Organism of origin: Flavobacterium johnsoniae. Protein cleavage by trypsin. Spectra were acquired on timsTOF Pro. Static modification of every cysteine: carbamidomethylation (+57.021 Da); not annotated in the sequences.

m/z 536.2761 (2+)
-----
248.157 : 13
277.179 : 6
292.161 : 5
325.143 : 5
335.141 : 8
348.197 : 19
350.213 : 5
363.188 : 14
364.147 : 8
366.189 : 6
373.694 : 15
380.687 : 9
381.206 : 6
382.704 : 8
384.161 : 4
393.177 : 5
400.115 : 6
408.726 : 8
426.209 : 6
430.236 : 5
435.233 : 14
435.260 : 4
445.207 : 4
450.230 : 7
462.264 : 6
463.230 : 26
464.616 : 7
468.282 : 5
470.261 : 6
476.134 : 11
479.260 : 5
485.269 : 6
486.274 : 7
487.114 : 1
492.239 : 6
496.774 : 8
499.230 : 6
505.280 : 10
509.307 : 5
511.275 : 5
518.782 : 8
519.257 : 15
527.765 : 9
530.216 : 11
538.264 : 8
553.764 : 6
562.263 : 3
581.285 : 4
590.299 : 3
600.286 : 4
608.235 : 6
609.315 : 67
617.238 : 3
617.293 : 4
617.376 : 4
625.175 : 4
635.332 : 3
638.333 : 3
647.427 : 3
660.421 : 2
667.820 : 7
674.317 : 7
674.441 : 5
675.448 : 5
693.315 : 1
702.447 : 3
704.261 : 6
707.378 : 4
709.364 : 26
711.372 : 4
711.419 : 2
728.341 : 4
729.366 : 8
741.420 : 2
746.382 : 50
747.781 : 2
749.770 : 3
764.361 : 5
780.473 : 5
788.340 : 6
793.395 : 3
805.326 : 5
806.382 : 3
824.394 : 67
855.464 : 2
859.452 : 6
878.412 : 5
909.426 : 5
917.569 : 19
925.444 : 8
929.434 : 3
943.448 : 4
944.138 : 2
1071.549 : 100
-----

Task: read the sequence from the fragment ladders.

The 2+ precursor at m/z 536.2761 corresponds to a neutral mass of 1070.538 Da.

The y ladder begins at 19.018 (water plus a proton) and is read from the C-terminus:
y2 248.157: +229.139 = a gap, perhaps K + T
y3 363.188: +115.031 = D
y4 462.264: +99.076 = V
y5 609.315: +147.051 = F
y6 746.382: +137.067 = H
y7 859.452: +113.070 = L/I
The last y ion falls 212.09 short of MH+, which corresponds to a gap, perhaps D + P

Starting from a proton (1.007), the b series reads from the N-terminus:
b 463.230: +462.223 = a gap (residues unknown)
b 709.364: +246.134 = a gap, perhaps F + V
b 824.394: +115.030 = D
b 925.444: +101.050 = T
Gap from the last b ion to MH+ - H2O: 128.09 = K

Combined: [gap 212.09]LHFVDTK. These steps give only the mass of each gap. Mass does not tell L from I, so L stands for either.

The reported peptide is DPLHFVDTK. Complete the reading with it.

Gap 212.09 -> DP (212.080)
Its calculated mass is 1070.540 Da, and the precursor gives 1070.538.

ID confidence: 99%
Fragment annotation: y2 (248.16), y3 (363.19), y6²⁺ (373.69), y7²⁺ (430.24), a4 (435.23), y4 (462.26), b4 (463.23), HFVD internal (499.23), prec-NH3²⁺ (527.77), y5 (609.32), b6 (709.36), y6-NH3 (729.37), y6 (746.38), b7-H2O (806.38), b7 (824.39), y7 (859.45), b8 (925.44), prec (1071.55)